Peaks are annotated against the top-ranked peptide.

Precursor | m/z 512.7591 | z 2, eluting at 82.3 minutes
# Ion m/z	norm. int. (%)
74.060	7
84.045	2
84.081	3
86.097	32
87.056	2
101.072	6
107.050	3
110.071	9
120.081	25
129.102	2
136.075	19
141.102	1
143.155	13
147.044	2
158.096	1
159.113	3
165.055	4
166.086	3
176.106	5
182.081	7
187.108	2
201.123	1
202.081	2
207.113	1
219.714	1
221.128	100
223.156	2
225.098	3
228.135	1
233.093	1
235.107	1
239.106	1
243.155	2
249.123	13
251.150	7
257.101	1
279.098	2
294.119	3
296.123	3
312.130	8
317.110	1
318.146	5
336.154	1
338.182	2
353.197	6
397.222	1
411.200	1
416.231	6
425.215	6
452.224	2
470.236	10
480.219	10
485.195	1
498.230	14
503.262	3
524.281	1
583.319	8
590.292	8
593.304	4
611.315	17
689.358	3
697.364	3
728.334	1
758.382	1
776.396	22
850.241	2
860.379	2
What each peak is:
mz,ion
166.09,y1+
416.23,y3+
503.26,y4+
590.29,y5+
689.36,y6+
776.40,y7+
249.12,b2+
336.15,b3+
758.38,y7-H2O+
318.15,b3-H2O+
728.33,b7-H2O+
74.06,a1+
221.13,a2+
159.11,internal SV-CO
187.11,internal SV
207.11,internal FS-CO
223.16,internal HL-CO
225.10,internal SH
235.11,internal FS
251.15,internal HL
294.12,internal SSH-H2O
312.13,internal SSH
338.18,internal SHL
411.20,internal VSSH
425.22,internal SSHL
86.10,imm. L/I
110.07,imm. H
120.08,imm. F
Top hit: TFSVSSHLF - confident
Chemical formula: C48H69N11O14
Monoisotopic mass: 1023.5025 Da
Intensity explained: 63%
Bond coverage: 6 of 8
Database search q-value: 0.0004
Protein: Zinc finger protein 697 (ZNF697, Q5TEC3)
Protein's organism: Homo sapiens

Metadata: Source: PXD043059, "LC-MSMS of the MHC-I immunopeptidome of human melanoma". Sample source (organism): Homo sapiens. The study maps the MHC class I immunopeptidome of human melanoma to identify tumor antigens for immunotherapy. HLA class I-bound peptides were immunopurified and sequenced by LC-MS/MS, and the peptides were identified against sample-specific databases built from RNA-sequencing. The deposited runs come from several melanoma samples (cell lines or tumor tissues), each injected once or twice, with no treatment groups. Recorded for this sample: extract: MHC class I immunoprecipitated peptides. Digestion: none; peptides measured without protease treatment. These spectra were measured on orbitrap.